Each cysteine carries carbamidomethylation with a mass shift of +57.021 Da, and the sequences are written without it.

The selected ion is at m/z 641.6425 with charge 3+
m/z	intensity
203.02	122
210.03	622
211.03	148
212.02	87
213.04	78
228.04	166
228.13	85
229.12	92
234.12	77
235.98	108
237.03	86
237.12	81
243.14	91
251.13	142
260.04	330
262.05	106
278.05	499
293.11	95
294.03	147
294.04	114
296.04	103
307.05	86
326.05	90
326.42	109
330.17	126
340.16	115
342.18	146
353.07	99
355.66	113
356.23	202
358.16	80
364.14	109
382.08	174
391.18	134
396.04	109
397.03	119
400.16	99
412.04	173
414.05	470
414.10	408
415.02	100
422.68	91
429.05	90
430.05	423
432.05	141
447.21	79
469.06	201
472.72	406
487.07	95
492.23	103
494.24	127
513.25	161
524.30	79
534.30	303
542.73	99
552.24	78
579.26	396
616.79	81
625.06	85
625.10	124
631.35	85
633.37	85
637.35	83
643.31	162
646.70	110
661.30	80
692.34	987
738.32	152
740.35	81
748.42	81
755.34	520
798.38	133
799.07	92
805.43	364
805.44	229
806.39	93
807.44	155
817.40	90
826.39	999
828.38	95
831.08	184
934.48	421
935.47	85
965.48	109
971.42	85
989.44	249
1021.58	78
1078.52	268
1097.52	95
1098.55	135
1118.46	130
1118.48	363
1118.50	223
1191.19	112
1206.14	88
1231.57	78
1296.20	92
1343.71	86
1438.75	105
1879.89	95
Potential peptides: {"FHDLQNAYEILSDETK": "firm, 99%"}
Mods: none
Molecular formula: C85H127N21O30
Calculated mass: 1921.9058 Da
Backbone bonds with an ion: 9 of 15
Peaks accounted for:
ion	m/z
b3	400.16
y4	492.23
int(HDLQ)	494.24
b4	513.25
y5	579.26
y6	692.34
b6-NH3	738.32
b6	755.34
y7	805.43
b7	826.39
y8	934.48
b8-H2O	971.42
b8	989.44
y9	1097.52
b9	1118.48
b10	1231.57

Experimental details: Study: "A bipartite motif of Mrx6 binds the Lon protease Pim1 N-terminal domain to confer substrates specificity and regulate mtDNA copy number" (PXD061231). Taxon: Saccharomyces cerevisiae. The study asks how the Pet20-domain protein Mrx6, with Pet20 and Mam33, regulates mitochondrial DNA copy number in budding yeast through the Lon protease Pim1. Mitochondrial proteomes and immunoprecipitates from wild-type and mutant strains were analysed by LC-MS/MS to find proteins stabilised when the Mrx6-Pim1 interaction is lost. Sample details: material: mitochondria. The proteins were cleaved with trypsin. Data acquired on impact II. The peak lists were processed by MaxQuant, which moves fragments of known charge to their 1+ m/z.